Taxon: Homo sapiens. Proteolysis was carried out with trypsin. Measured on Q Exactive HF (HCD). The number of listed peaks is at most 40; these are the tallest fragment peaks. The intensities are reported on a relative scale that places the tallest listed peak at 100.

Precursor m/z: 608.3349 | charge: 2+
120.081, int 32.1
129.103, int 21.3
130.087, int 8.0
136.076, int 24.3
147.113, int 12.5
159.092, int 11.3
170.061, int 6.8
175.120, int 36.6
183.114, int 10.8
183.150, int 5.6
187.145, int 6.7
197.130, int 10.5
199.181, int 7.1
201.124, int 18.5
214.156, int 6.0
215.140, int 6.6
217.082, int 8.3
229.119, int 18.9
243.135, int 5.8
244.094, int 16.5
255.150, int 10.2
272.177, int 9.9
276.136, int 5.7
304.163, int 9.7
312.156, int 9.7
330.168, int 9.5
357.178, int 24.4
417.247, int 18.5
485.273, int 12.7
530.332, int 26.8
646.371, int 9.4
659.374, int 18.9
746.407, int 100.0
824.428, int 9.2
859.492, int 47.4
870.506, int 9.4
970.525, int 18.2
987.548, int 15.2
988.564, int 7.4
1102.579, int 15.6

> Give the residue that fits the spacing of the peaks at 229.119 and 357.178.
They sit 128.059 apart, and that matches glutamine (Q) (residue mass 128.059).

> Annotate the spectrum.
175.120	y1
201.124	a2
215.140	internal-EI-CO
217.082	internal-SE
229.119	b2
243.135	internal-EI
244.094	internal-DQ
304.163	y2
312.156	internal-LSE-H2O
330.168	internal-LSE
357.178	b3
417.247	y3
485.273	y8-H2O²⁺
530.332	y4
659.374	y5
746.407	y6
859.492	y7
970.525	y8-NH3
987.548	y8
1102.579	y9

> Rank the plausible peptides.
LDQLSEIIER (99%)